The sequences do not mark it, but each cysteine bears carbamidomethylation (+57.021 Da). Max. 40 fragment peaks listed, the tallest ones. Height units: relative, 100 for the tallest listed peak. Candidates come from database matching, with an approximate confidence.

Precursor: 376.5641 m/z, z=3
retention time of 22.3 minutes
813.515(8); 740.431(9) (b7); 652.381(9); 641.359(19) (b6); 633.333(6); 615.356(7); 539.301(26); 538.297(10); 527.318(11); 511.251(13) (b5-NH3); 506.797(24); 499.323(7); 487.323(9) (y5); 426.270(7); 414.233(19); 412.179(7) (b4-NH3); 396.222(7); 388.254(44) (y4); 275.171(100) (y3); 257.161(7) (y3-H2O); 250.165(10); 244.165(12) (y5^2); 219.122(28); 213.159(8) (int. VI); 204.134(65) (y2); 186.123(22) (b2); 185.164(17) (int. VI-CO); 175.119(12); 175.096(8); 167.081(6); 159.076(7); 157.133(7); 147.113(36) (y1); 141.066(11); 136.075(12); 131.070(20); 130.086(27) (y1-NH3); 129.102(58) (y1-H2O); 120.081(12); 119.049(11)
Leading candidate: KGDQVIVIAGK - 99%
Modifications: none
Molecular formula: C50H90N14O15
Monoisotopic mass: 1126.6710 Da
Share of listed intensity explained: 61%
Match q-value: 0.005
Neutral mass: 1126.670 Da
Residues whose order the peaks leave open: K1-G2, D3-I6

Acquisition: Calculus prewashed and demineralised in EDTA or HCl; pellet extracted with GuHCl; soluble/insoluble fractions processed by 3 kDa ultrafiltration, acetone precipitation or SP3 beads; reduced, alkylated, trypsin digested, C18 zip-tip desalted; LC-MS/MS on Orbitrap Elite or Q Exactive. Recorded for this sample: organism: Homo sapiens; material: ancient dental calculus. Proteins were subjected to digestion with trypsin.